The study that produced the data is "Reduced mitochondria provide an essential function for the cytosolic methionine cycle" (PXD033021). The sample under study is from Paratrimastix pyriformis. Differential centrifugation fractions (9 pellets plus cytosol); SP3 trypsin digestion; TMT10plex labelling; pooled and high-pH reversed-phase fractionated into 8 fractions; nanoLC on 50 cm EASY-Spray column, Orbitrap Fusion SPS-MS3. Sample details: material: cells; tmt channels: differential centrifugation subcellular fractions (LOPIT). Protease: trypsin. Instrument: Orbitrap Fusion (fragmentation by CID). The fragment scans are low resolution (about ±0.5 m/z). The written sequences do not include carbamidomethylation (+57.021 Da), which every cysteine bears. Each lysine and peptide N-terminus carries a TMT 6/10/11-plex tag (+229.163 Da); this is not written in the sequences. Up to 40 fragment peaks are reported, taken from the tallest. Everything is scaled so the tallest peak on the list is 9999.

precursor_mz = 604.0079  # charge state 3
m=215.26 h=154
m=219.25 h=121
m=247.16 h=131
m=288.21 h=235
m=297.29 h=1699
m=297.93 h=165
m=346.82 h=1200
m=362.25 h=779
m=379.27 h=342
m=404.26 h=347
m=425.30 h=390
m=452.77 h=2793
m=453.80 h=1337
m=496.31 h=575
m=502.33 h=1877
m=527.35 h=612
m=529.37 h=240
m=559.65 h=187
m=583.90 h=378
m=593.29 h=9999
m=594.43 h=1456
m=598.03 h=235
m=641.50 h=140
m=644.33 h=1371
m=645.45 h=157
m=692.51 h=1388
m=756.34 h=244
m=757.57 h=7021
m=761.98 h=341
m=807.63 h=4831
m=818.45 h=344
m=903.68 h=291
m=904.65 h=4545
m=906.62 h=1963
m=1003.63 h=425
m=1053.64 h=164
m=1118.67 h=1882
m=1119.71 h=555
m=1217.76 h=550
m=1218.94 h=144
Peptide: AIDDLFVDVPAHLR 99%
Molecular formula: C80[13C]4H133N20[15N]O23; Mass error: +1.7 ppm; Matched intensity: 93%; Cleavages seen: 11 of 13; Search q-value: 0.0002
Annotation:
- y2, 288.21
- y5++ or y8-H2O+++, 297.29
- y6++, 346.82
- b5++, 379.27
- y7++, 404.26
- y3, 425.30
- b6++, 452.77
- y4, 496.31
- b7++, 502.33
- y9++, 527.35
- b3, 529.37
- y10++, 583.90
- y5, 593.29
- y5 13C, 594.43
- b4, 644.33
- b4 13C, 645.45
- y6, 692.51
- b5, 757.57
- b12++, 761.98
- y7, 807.63
- b13++, 818.45
- b6, 904.65
- y8, 906.62
- b7, 1003.63
- y9, 1053.64
- b8, 1118.67
- b8 13C, 1119.71
- b9, 1217.76
- b9 13C, 1218.94